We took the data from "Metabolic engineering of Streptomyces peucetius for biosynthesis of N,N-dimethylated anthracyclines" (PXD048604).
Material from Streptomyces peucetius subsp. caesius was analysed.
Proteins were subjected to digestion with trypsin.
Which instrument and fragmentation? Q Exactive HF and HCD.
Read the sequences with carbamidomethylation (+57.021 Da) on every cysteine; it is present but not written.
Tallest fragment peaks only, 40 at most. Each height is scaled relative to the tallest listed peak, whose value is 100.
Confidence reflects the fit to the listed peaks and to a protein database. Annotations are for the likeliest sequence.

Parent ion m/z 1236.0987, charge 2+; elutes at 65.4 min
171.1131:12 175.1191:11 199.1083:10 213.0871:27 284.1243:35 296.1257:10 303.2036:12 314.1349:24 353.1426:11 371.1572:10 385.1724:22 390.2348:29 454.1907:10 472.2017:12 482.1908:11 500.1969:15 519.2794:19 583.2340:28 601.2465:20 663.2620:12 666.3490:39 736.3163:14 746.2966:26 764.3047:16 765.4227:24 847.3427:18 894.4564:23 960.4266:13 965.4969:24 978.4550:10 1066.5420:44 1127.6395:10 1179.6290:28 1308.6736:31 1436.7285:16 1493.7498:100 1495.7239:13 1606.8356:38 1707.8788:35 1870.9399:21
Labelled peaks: y3 +GVK = 303.2036 | y4 +S = 390.2348 | y5 +E = 519.2794 | y6 +F = 666.3490 | y7 +V = 765.4227 | y8 +E = 894.4564 | y9 +A = 965.4969 | y10 +T = 1066.5420 | y11 +I = 1179.6290 | y12 +E = 1308.6736 | y13 +Q = 1436.7285 | y14 +G = 1493.7498 | y15 +L = 1606.8356 | y16 +T = 1707.8788 | y17 +Y = 1870.9399 | b2 +TP = 199.1083 | b3 +D = 314.1349 | b4 +A = 385.1724 | b5 +S = 472.2017 | b6 +E = 601.2465 | b7 +Y = 764.3047 | b3-18 = 296.1257 | b5-18 = 454.1907 | b6-18 = 583.2340 | b7-18 = 746.2966 | b8-18 = 847.3427 | b9-18 = 960.4266 | a2 = 171.1131 | a7 = 736.3163 | internal PD = 213.0871 | internal PDA = 284.1243 | internal PDAS = 371.1572 | internal PDASE = 500.1969 | internal PDASEY = 663.2620
Peptide call: TPDASEYTLGQEITAEVFESGVK
Probability correct: 99%
Modifications: none
Elemental formula: C108H167N25O41
Calculated mass: 2470.1751 Da
Precursor mass error: +3.1 ppm
Intensity explained: 93%
Order taken from the database: T1-P2, G21-K23